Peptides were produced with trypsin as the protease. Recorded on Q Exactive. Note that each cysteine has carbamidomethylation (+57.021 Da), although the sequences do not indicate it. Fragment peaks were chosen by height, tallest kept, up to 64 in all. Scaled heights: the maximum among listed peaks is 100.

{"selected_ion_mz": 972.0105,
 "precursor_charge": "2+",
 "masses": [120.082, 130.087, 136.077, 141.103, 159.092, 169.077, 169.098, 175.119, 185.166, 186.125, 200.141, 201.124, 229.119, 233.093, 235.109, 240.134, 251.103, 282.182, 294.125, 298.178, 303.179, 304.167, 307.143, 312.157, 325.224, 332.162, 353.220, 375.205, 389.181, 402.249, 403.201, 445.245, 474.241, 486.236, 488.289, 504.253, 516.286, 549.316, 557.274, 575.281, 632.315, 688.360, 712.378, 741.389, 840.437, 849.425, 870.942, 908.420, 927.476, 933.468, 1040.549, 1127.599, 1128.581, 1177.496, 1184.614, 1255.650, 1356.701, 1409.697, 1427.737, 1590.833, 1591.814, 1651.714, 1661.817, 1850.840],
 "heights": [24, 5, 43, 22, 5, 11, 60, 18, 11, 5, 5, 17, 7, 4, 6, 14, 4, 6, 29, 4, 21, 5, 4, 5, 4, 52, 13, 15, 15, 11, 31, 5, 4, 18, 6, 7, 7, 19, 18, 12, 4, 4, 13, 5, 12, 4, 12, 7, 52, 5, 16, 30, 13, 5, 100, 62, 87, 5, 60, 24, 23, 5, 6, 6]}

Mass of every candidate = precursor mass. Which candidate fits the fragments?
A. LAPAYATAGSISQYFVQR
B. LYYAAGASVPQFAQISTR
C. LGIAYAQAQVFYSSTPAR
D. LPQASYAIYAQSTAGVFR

A, LAPAYATAGSISQYFVQR.

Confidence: confident, 99%
Explained peaks:
- 175.119: y1
- 303.179: y2
- 402.249: y3
- 549.316: y4
- 712.378: y5
- 840.437: y6
- 927.476: y7
- 1040.549: y8
- 1127.599: y9
- 1184.614: y10
- 1255.650: y11
- 1356.701: y12
- 1427.737: y13
- 1661.817: y15
- 282.182: b3
- 353.220: b4
- 516.286: b5
- 688.360: b7
- 1409.697: y13-H2O
- 870.942: y16-H2O++
- 741.389: b8-H2O
- 325.224: a4
- 488.289: a5
- 141.103: int(AP-CO)
- 169.098: int(AP)
- 201.124: int(SI)
- 235.109: int(AY)
- 240.134: int(APA)
- 332.162: int(PAY)
- 375.205: int(FVQ)
- 403.201: int(APAY)
- 575.281: int(PAYATA)
- 120.082: immonium F
- 136.077: immonium Y